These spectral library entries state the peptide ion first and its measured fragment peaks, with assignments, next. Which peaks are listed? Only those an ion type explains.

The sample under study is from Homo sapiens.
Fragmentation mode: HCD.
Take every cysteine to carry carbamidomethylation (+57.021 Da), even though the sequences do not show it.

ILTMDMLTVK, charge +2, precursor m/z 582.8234
129.102	17	y1-H2O
130.086	7	y1-NH3
147.113	13	y1
173.129	4	int(TV-CO)
187.143	4	int(LT-CO)
199.180	82	a2
201.123	5	int(TV)
205.100	8	int(TM-CO)
215.139	8	int(LT)
227.175	30	b2
233.094	2	int(TM)
246.181	7	y2
247.074	4	int(MD)
310.210	4	b3-H2O
328.222	6	b3
347.228	19	y3
348.121	14	int(TMD)
360.157	4	int(DML)
460.312	8	y4
461.208	6	int(LTMD)
479.163	5	int(TMDM)
517.274	9	y9-H2O 2+
573.815	4	prec-H2O 2+
591.353	17	y5
706.378	26	y6
837.419	26	y7
920.453	6	y8-H2O
938.467	100	y8
1033.532	6	y9-H2O
1051.556	16	y9
Confidence: firm

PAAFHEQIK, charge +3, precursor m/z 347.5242
110.073	100	immonium H
115.089	18	int(AA-CO)
120.083	83	immonium F
129.104	77	y1-H2O
130.088	53	y1-NH3
141.104	40	a2
143.084	6	int(AA)
147.115	49	y1
169.100	30	b2
240.100	7	int(EQ-H2O)
240.137	30	b3
257.143	5	int(FH-CO)
258.112	17	int(EQ)
260.201	24	y2
262.638	21	b5 2+
267.113	14	int(HE)
285.138	18	int(FH)
327.161	8	b6 2+
327.690	44	y5 2+
356.176	7	int(AFH)
359.213	16	a4
370.248	13	y3-H2O
371.235	8	y3-NH3
382.188	4	b7-H2O 2+
387.208	14	b4
388.262	8	y3
391.191	44	b7 2+
395.173	18	int(HEQ)
401.221	51	y6 2+
427.212	8	int(AAFH)
436.739	40	y7 2+
472.260	67	y8 2+
485.220	6	int(AFHE)
496.270	4	a5
499.294	20	y4-H2O
508.260	8	int(HEQI)
517.304	61	y4
524.267	7	b5
542.243	18	int(FHEQ)
653.316	18	b6
654.368	49	y5
781.367	6	b7
801.435	17	y6
Confidence: firm

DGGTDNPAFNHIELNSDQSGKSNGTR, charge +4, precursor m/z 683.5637
145.061	6	a2
173.056	14	b2
212.067	1	b3-H2O
228.135	5	int(LN)
230.078	19	b3
303.130	5	a4
313.115	10	b4-H2O
331.126	16	b4
388.146	2	int(GTDN)
428.141	9	b5-H2O
446.153	7	b5
459.227	3	y9-NH3 2+
467.739	5	y9 2+
534.265	5	y5
542.186	6	b6-H2O
568.770	3	y11 2+
581.621	5	y16 3+
619.635	9	y17 3+
625.790	4	y12 2+
626.296	5	y23 4+
626.545	4	y23 4+ 13C
626.797	5	y23 4+ 13C2
640.553	6	y24 4+
640.803	5	y24 4+ 13C
641.054	7	y24 4+ 13C2
668.658	7	y18 3+
679.062	56	prec-H2O 4+
679.312	76	prec-NH3 4+
679.562	89	prec-NH3 4+ 13C
692.340	9	y19 3+
724.687	100	y20 3+
746.854	13	y14 2+
762.702	37	y21 3+
801.045	56	y22 3+
803.401	5	y15 2+
806.414	3	y8
834.726	21	y23 3+
853.735	16	y24 3+
871.925	3	y16 2+
928.950	5	y17 2+
1002.483	4	y18 2+
1086.524	3	y20 2+
Confidence: firm